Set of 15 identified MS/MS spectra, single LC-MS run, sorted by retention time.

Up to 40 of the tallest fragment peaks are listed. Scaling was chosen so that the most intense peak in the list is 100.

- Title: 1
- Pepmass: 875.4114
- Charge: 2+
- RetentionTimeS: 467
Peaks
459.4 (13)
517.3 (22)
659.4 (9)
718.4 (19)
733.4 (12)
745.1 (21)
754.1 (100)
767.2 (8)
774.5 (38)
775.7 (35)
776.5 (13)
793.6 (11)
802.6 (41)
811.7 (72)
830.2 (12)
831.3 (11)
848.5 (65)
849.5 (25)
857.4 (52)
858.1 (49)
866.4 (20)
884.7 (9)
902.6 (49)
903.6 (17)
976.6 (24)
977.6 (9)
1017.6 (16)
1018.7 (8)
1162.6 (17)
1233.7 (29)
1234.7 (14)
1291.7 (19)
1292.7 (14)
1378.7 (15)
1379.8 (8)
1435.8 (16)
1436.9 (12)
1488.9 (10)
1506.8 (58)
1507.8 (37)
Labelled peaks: y(4) (459.4) | y(7) (774.5) | y(8) (902.6) | y(9) (1017.6) | y(11) (1233.7) | y(13) (1435.8) | y(13)++ (718.4) | y(15)++ (811.7) | b(5) (517.3) | b(7) (733.4) | b(8) (848.5) | b(9) (976.6) | b(11) (1162.6) | b(12) (1291.7) | b(13) (1378.7) | b(14) (1506.8) | b(14)++ (754.1) | y(14)-H2O++ (767.2) | b(14)-H2O (1488.9) | b(15)++ or y(15)-H2O++ (802.6) | precursor-H2O++ (866.4) | b(8) 13C (849.5) | y(8) 13C (903.6) | b(9) 13C (977.6) | y(9) 13C (1018.7) | y(11) 13C (1234.7) | b(12) 13C (1292.7) | b(13) 13C (1379.8) | y(13) 13C (1436.9) | b(14) 13C (1507.8)
Interpretation: KADSDSEDKGEESKPK (confident, 99%)
Modified residues: none | Elemental formula: C70H116N20O32 | Calculated mass: 1748.8065 Da | Error: +1.0 ppm

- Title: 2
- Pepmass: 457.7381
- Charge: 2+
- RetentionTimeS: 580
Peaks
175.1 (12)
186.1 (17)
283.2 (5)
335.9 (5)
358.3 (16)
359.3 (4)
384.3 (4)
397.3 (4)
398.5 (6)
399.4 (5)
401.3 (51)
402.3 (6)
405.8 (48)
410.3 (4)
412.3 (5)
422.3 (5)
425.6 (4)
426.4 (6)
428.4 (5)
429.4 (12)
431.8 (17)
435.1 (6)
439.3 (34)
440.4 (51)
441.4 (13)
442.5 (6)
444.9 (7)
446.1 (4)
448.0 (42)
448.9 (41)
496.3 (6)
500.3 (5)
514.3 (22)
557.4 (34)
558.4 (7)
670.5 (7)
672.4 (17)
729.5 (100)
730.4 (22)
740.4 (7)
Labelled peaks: y(1) (175.1) | y(3) (401.3) | y(4) (500.3) | y(5) (557.4) | y(6) (672.4) | y(7) (729.5) | y(8)++ (429.4) | b(2) (186.1) | b(4) (358.3) | b(6) (514.3) | b(8) (740.4) | y(3)-NH3 (384.3) | b(5)-H2O (397.3) | b(6)-H2O (496.3) | b(4) 13C (359.3) | y(3) 13C (402.3) | y(5) 13C (558.4) | y(7) 13C (730.4)
Interpretation: GKGDGVPER (confident, 99%)
Modified residues: none | Elemental formula: C37H63N13O14 | Calculated mass: 913.4617 Da | Error: -0.1 ppm

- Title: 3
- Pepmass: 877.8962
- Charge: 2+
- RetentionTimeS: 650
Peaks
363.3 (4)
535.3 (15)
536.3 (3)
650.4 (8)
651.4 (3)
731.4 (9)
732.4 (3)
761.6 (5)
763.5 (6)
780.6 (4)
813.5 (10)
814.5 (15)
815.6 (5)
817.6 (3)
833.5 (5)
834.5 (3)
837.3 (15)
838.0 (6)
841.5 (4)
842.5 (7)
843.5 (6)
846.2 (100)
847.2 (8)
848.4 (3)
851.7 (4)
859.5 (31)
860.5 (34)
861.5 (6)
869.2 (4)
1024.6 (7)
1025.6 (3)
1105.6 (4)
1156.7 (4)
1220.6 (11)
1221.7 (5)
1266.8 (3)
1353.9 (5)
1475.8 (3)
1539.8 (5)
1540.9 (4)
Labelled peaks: y(3) (363.3) | y(5) (535.3) | y(6) (650.4) | y(7) (763.5) | y(9) (1024.6) | y(11) (1266.8) | y(14) (1539.8) | b(7) (731.4) | b(10) (1105.6) | b(11) (1220.6) | y(8)-H2O (859.5) | y(14)-H2O++ (761.6) | b(8)-H2O or y(8)-NH3 (860.5) | y(5) 13C (536.3) | y(6) 13C (651.4) | b(7) 13C (732.4) | y(9) 13C (1025.6) | b(11) 13C (1221.7) | y(14) 13C (1540.9)
Interpretation: SKGESNQM[Oxidation]NLDTASEK (confident, 99%)
Modified residues: oxidation on M8 | Elemental formula: C68H115N21O31S | Calculated mass: 1753.7789 Da | Error: -0.6 ppm

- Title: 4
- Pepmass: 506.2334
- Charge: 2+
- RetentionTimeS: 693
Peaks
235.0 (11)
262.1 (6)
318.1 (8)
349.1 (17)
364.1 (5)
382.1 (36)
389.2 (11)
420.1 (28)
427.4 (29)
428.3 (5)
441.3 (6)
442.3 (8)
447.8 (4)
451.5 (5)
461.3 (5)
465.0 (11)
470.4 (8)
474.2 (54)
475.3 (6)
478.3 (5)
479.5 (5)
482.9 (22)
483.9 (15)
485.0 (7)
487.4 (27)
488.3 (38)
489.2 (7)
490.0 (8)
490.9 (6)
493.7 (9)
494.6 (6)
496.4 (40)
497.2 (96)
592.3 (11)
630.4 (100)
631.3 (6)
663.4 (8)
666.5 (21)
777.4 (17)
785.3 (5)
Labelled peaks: y(2) (262.1) | y(3) (349.1) | y(4) (420.1) | y(6) (630.4) | y(7) (777.4) | y(7)++ (389.2) | b(2) (235.0) | b(3) (382.1) | b(5) (592.3) | b(6) (663.4) | b(3)-H2O (364.1) | precursor-H2O++ (497.2) | y(6) 13C (631.3)
Interpretation: M[Oxidation]SM[Oxidation]PIASSR (confident, 99%)
Modified residues: oxidation on M1 and oxidation on M3 | Elemental formula: C39H70N12O15S2 | Calculated mass: 1010.4525 Da | Error: -0.3 ppm

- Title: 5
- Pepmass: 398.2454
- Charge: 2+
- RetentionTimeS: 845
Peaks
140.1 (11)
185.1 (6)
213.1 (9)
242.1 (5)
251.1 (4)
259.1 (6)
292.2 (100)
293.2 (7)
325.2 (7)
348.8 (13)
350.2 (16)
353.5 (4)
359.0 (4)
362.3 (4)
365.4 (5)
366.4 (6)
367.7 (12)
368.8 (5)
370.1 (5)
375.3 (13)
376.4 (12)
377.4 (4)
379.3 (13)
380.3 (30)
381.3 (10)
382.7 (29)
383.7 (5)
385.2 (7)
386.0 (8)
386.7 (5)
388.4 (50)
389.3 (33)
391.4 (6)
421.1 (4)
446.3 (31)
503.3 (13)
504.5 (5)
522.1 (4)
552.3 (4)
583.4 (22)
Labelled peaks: y(3) (375.3) | y(4) (446.3) | y(5) (583.4) | y(5)++ (292.2) | y(6)++ (348.8) | b(2) (213.1) | b(3) (350.2) | a(2) (185.1)
Interpretation: VLHAISR (fairly confident, 95%)
Modified residues: none | Elemental formula: C35H62N12O9 | Calculated mass: 794.4763 Da | Error: -0.0 ppm

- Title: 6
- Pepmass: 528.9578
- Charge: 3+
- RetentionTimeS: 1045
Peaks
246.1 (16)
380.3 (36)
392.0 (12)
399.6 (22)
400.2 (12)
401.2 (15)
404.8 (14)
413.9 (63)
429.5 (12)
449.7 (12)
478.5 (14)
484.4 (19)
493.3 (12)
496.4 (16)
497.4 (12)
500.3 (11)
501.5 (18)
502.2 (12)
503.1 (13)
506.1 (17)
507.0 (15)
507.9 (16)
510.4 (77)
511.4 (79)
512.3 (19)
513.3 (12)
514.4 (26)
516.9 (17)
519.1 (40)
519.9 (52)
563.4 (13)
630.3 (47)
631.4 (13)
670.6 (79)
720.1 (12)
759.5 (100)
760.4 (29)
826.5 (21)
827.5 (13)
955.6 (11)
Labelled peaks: y(2) (246.1) | y(5) (563.4) | y(7) (759.5) | y(7)++ (380.3) | y(9) (955.6) | y(9)++ (478.5) | b(3) (401.2) | b(4) (502.2) | b(5) (630.3) | b(7) (826.5) | b(7)++ (413.9) | b(12)++ (670.6) | b(13)++ (720.1) | b(5) 13C (631.4) | y(7) 13C (760.4) | b(7) 13C (827.5)
Interpretation: RDETKPVPVTSEVK (confident, 99%)
Modified residues: none | Elemental formula: C68H117N19O24 | Calculated mass: 1583.8519 Da | Error: -0.2 ppm

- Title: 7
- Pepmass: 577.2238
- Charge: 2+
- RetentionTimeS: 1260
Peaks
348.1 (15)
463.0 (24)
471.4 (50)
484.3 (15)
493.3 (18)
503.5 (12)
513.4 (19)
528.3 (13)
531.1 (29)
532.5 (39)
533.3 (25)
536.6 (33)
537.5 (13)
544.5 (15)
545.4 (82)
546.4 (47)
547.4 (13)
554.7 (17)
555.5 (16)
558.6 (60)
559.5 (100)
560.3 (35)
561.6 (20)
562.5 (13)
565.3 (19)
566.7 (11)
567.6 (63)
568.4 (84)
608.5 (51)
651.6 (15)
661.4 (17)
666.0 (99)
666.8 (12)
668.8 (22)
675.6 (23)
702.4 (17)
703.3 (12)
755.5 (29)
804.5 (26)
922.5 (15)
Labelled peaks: y(4) (493.3) | y(5) (608.5) | y(6) (755.5) | y(7)++ (471.4) | b(5) (661.4) | b(7) (922.5) | b(4)-H2O (528.3) | precursor-H2O++ (568.4)
Interpretation: [Gln->pyro-Glu]-QTWM[Oxidation]DNM[Oxidation]GR (confident, 99%)
Modified residues: cyclisation to pyroglutamate on the N-terminus, oxidation on M4 and oxidation on M7 | Elemental formula: C46H68N14O17S2 | Calculated mass: 1152.4328 Da | Error: +0.2 ppm

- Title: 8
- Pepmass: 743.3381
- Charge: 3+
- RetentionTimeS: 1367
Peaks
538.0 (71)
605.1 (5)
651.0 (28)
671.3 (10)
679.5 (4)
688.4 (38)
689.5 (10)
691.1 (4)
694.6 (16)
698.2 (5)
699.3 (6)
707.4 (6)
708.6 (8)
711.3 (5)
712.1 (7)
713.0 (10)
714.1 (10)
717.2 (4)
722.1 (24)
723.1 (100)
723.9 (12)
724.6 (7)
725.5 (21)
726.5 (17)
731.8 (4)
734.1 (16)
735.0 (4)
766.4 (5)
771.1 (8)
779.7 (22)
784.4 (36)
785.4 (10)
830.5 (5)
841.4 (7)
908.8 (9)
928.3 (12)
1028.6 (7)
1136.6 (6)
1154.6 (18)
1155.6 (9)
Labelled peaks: y(7) (688.4) | y(9) (830.5) | y(11)++ (538.0) | y(13)++ (651.0) | y(14)++ (694.6) | y(15)++ (723.1) | y(16)++ (779.7) | y(18)++ (908.8) | b(6) (671.3) | b(7) (784.4) | b(8) (841.4) | b(9) (928.3) | b(11) (1154.6) | y(15)-H2O++ (714.1) | y(20)-H2O++ (1028.6) | b(7)-H2O (766.4) | b(11)-H2O (1136.6) | y(7) 13C (689.5) | b(7) 13C (785.4) | b(11) 13C (1155.6)
Interpretation: GPEEEEIGSPEPM[Oxidation]AAPASASQK (fairly confident, 90%)
Modified residues: oxidation on M13 | Elemental formula: C92H146N24O38S | Calculated mass: 2226.9951 Da | Error: -1.2 ppm

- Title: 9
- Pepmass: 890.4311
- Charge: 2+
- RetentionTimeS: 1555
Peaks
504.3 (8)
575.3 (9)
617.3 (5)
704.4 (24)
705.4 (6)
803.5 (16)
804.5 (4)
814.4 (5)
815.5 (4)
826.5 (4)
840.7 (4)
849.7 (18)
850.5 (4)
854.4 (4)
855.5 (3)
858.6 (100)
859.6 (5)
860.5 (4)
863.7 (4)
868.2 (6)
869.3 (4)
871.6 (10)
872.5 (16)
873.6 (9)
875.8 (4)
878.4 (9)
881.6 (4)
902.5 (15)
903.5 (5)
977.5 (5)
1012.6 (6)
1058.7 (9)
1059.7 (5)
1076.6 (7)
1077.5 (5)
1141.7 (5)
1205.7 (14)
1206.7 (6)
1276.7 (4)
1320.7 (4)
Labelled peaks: y(5) (504.3) | y(6) (617.3) | y(8) (803.5) | y(9) (902.5) | y(11) (1058.7) | y(12) (1205.7) | y(13) (1320.7) | y(16)++ (826.5) | b(5) (575.3) | b(8) (878.4) | b(9) (977.5) | b(10) (1076.6) | b(12) (1276.7) | y(7) or b(6)-H2O (704.4) | precursor-H2O++ (881.6) | y(8) 13C (804.5) | y(9) 13C (903.5) | y(11) 13C (1059.7) | b(10) 13C (1077.5) | y(12) 13C (1206.7)
Interpretation: KDSEDM[Oxidation]GVVVSLGTGNR (confident, 99%)
Modified residues: oxidation on M6 | Elemental formula: C71H122N22O29S | Calculated mass: 1778.8469 Da | Error: +0.4 ppm

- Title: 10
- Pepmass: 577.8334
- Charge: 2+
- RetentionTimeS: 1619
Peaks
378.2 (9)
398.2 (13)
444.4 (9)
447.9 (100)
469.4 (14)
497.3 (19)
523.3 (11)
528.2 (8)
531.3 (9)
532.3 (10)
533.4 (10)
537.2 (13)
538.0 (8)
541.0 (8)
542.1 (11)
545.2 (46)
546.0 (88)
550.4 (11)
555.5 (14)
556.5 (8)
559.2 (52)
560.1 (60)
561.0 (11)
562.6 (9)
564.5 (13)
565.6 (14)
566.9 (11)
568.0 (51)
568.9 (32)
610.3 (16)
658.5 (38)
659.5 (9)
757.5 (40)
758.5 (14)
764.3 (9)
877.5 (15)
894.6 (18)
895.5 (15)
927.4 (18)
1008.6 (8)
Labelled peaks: y(5) (545.2) | y(6) (658.5) | y(7) (757.5) | y(8) (894.6) | y(8)++ (447.9) | b(3) (398.2) | b(4) (497.3) | b(5) (610.3) | b(9) (1008.6) | b(8)-H2O or y(8)-NH3 (877.5) | y(6) 13C (659.5) | y(7) 13C (758.5)
Interpretation: M[Oxidation]LHVLPSTIK (confident, 99%)
Modified residues: oxidation on M1 | Elemental formula: C52H91N13O14S | Calculated mass: 1153.6529 Da | Error: -0.6 ppm

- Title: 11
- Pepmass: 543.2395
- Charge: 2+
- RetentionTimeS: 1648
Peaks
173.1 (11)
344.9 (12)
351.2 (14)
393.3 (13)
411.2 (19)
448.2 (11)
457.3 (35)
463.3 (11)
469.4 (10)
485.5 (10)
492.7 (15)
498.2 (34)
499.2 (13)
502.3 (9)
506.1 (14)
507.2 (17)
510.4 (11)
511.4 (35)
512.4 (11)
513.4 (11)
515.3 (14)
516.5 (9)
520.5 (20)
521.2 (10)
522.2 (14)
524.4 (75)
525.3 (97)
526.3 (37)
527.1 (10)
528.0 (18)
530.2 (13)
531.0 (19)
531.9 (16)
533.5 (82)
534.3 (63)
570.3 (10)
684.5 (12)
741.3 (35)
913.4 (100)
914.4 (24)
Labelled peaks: y(3) (351.2) | y(4) (498.2) | y(5) (684.5) | y(6) (741.3) | y(8) (913.4) | y(8)++ (457.3) | y(9)++ (492.7) | b(2) (173.1) | b(4) (344.9) | b(6)-H2O (570.3) | y(4) 13C (499.2) | y(8) 13C (914.4)
Interpretation: TAGDGWFGM[Oxidation]K (confident, 99%)
Modified residues: oxidation on M9 | Elemental formula: C48H68N12O15S | Calculated mass: 1084.4648 Da | Error: -0.3 ppm

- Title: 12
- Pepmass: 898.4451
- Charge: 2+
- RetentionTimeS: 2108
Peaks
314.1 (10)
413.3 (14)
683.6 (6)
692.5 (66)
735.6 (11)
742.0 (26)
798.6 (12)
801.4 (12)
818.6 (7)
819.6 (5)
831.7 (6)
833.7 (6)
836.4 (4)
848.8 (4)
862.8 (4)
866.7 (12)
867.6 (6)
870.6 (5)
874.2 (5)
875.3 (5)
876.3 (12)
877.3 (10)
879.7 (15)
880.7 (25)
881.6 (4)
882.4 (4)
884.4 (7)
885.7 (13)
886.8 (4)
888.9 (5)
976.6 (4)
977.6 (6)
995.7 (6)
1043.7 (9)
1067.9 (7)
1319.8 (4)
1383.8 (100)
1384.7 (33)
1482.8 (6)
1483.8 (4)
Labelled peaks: y(7) (801.4) | y(9) (1043.7) | y(12) (1383.8) | y(12)++ (692.5) | y(13) (1482.8) | y(13)++ (742.0) | y(14)++ (798.6) | b(3) (314.1) | b(4) (413.3) | b(9) (995.7) | y(12)-H2O++ (683.6) | b(7)-H2O (735.6) | b(9)-H2O (977.6) | y(12) 13C (1384.7) | y(13) 13C (1483.8)
Interpretation: SILVPNEELSM[Oxidation]VM[Oxidation]SSK (fairly confident, 90%)
Modified residues: oxidation on M11 and oxidation on M13 | Elemental formula: C75H130N18O28S2 | Calculated mass: 1794.8743 Da | Error: +0.7 ppm

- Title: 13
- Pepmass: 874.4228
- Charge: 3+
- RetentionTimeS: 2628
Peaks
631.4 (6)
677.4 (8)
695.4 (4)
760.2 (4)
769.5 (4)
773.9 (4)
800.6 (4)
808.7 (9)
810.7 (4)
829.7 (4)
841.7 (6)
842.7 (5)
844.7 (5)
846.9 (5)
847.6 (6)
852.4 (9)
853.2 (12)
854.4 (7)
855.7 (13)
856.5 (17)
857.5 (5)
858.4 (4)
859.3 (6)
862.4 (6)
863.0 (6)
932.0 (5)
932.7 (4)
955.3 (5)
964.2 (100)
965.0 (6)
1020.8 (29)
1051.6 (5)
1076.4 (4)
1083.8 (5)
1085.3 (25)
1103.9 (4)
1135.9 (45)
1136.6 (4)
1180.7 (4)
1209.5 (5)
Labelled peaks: y(14)++ (808.7) | y(17)++ (964.2) | y(18)++ (1020.8) | y(19)++ (1085.3) | y(20)++ (1135.9) | b(6) (695.4)
Interpretation: M[Oxidation]GFTELPLTGSTFHDQIAM[Oxidation]LSHR (fairly confident, 90%)
Modified residues: oxidation on M1 and oxidation on M19 | Elemental formula: C114H177N31O36S2 | Calculated mass: 2620.2414 Da | Error: +2.0 ppm

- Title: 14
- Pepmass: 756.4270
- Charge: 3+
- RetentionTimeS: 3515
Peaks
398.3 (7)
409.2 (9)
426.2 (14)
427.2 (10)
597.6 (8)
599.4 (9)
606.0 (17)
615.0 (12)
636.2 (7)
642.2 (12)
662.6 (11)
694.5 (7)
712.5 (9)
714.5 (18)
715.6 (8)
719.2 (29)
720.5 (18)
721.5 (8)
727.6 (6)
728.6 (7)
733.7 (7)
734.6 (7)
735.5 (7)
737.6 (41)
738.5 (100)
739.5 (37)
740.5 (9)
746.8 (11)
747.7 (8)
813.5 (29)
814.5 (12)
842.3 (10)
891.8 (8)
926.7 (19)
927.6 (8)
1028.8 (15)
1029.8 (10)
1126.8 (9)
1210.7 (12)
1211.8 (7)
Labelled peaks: y(5) (599.4) | y(6) (714.5) | y(7) (813.5) | y(8) (926.7) | y(10) (1126.8) | y(15)++ (842.3) | y(16)++ (891.8) | b(11)++ (615.0) | b(11)-H2O (1210.7) | b(11)-H2O++ (606.0) | b(12)-H2O++ (662.6) | b(13)-H2O++ or y(19)+++ (719.2) | y(6) 13C (715.6) | y(7) 13C (814.5) | y(8) 13C (927.6) | b(11)-H2O 13C (1211.8)
Interpretation: IPFQVSLNEISLLVDTTHLK (fairly confident, 90%)
Modified residues: none | Elemental formula: C104H171N25O31 | Calculated mass: 2266.2573 Da | Error: +0.8 ppm

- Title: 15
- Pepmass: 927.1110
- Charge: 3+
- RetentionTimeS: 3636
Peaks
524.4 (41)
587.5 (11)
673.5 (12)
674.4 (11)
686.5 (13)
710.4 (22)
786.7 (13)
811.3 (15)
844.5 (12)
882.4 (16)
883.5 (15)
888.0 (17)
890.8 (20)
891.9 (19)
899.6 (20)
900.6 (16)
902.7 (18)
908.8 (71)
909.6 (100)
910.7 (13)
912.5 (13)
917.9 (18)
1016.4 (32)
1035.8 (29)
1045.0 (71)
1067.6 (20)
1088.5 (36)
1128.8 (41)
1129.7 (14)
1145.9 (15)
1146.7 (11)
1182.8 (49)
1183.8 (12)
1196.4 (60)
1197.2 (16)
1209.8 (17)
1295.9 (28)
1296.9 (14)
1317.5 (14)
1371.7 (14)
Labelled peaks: y(4) (524.4) | y(5) (710.4) | y(8) (1067.6) | y(9) (1182.8) | y(10) (1295.9) | y(12)++ (786.7) | y(16)++ (1016.4) | y(17)++ (1045.0) | y(18)++ (1088.5) | y(19)++ (1145.9) | y(20)++ (1196.4) | b(13) (1371.7) | b(13)++ (686.5) | b(20)++ (1128.8) | b(23)++ (1317.5) | b(19)++ or y(17)-H2O++ (1035.8) | y(9) 13C (1183.8) | y(10) 13C (1296.9)
Interpretation: SDSVTDSGPTFNYLLDM[Oxidation]PLWYLTK (confident, 99%)
Modified residues: oxidation on M17 | Elemental formula: C127H187N27O41S | Calculated mass: 2778.3098 Da | Error: +0.5 ppm

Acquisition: This sample is of Homo sapiens origin. CARPID: dCasRx-guided biotin ligase labelling of lncRNA-proximal proteins in HEK293T cells, streptavidin enrichment of biotinylated proteins, digestion and quantitative LC-MS/MS. Recorded for this sample: strain: HEK293T; material: cells; treatment: bait: MALAT1-targeting guide RNA; method: CARPID proximity labelling, LC-MS/MS. Proteins were subjected to digestion with trypsin. MS2 resolution: low (0.5 m/z tolerance).